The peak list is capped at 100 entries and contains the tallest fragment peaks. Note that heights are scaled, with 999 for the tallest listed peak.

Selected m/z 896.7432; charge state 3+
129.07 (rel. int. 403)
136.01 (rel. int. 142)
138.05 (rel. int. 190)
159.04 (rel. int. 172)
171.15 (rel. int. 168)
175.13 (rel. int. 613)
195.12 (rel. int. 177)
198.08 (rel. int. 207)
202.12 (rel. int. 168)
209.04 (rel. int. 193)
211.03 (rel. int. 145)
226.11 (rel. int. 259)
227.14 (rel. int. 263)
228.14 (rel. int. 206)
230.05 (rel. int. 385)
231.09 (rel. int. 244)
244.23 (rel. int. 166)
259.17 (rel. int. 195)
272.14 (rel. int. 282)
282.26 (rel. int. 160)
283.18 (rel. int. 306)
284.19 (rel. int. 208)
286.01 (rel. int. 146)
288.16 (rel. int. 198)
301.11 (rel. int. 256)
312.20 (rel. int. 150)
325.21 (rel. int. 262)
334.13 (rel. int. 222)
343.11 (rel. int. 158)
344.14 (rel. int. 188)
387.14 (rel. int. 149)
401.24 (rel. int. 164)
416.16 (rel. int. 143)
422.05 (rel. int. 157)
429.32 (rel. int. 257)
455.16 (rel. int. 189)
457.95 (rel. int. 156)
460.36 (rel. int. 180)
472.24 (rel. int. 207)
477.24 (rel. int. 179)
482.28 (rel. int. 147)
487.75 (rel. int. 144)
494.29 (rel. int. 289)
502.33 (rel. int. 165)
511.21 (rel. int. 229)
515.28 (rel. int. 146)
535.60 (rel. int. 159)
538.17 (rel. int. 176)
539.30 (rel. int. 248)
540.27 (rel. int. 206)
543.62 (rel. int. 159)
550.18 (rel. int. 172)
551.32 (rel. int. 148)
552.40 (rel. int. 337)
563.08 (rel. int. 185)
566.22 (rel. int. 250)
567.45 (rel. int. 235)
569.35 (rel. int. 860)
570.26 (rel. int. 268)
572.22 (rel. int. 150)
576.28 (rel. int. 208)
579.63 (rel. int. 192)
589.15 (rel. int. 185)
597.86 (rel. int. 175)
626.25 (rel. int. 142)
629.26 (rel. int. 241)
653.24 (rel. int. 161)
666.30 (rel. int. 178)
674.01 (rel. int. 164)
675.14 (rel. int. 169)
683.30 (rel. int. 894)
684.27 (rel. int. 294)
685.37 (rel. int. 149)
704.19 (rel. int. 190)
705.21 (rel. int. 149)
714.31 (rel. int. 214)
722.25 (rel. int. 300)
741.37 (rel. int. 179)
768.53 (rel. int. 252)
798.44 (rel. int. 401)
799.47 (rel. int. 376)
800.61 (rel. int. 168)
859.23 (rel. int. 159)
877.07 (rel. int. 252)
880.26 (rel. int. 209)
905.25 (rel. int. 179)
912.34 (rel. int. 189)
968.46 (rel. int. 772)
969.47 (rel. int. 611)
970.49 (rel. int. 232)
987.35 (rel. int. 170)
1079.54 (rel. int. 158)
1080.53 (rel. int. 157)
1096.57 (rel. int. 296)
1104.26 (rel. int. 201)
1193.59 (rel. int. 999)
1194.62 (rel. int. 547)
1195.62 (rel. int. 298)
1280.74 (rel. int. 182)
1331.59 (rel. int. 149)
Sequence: TQAQHSS(ph)PGEM(ox)ASSPQGLDNPALLR, 0.85 / TQAQHSSPGEM(ox)ASS(ph)PQGLDNPALLR, 0.05
Molecular formula: C107H175N34O43PS
Monoisotopic mass: 2687.2011 Da
Precursor mass error: +2.5 ppm
Backbone bonds with an ion: 17 of 24
Protein's organism: Mus musculus
Stretches of unproven order: T1-Q2, Q4-H5, S7-G9, M11-S13, G17-L18
Fragment assignments, taking the likeliest candidate: 175.13 y1 +R, 288.16 y2 +L, 401.24 y3 +L, 472.24 y4 +A, 569.35 y5 +P, 683.30 y6 +N, 798.44 y7 +D, 968.46 y9 +GL, 1096.57 y10 +Q, 1193.59 y11 +P, 1280.74 y12 +S, 230.05 b2 +TQ, 301.11 b3 +A, 566.22 b5 +QH, 653.24 b6 +S, 487.75 b9^2 +S(ph)PG, 552.40 b10^2 +E, 1079.54 y10-NH3, 722.25 b7-H3PO4, 202.12 a2, 570.26 y5 13C, 969.47 y9 13C

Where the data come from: The sample is from Mus musculus. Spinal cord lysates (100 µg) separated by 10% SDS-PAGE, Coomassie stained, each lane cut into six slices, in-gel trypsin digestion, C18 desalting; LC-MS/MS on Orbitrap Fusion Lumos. Recorded for this sample: material: spinal cord lysate; extract: SDS-PAGE gel slice, in-gel trypsin digest. Instrument used: Orbitrap Fusion Lumos. Fragments were measured at unit resolution, so match them within 0.5 m/z.